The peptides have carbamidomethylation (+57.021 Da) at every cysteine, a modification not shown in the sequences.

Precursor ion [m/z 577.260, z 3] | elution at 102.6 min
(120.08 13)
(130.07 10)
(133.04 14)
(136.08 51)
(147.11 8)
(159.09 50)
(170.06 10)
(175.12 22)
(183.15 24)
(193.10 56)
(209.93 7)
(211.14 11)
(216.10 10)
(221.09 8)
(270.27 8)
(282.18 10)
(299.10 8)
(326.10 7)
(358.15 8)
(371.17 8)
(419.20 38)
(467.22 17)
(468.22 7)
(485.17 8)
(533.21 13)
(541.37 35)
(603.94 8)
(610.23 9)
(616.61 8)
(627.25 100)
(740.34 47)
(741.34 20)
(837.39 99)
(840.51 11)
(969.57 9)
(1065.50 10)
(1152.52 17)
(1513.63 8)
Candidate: GYNGWSDLPICYER
Certainty: confident, 99%
Molecular formula: C77H108N20O24S; Share of listed intensity explained: 72%; Cleavages seen: 8 of 13; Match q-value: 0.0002; Organism: Homo sapiens; Termini: one end was not made by the enzyme; Residues the ladder does not order: G1-Y2, N3-W5, D7-L8, Y12-E13
Peak annotations: y1 at 175.12, y3 at 467.22, y4 at 627.25, y5 at 740.34, y6 at 837.39, y6^2+ at 419.20, y8 at 1065.50, y9 at 1152.52, b2 at 221.09, y4-NH3 at 610.23, a2 at 193.10, int LP-CO at 183.15, int LP at 211.14, int PIC at 371.17, immonium C(cam) at 133.04, immonium Y at 136.08, immonium W at 159.09

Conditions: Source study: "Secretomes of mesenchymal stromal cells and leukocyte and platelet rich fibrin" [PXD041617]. The biological material was derived from Homo sapiens. Conditions of this sample: material: L-PRF conditioned medium; extract: conditioned medium, 3 kDa ultrafiltration. Protease: trypsin. The measurements used LTQ Orbitrap Elite as the mass spectrometer and HCD for fragmentation.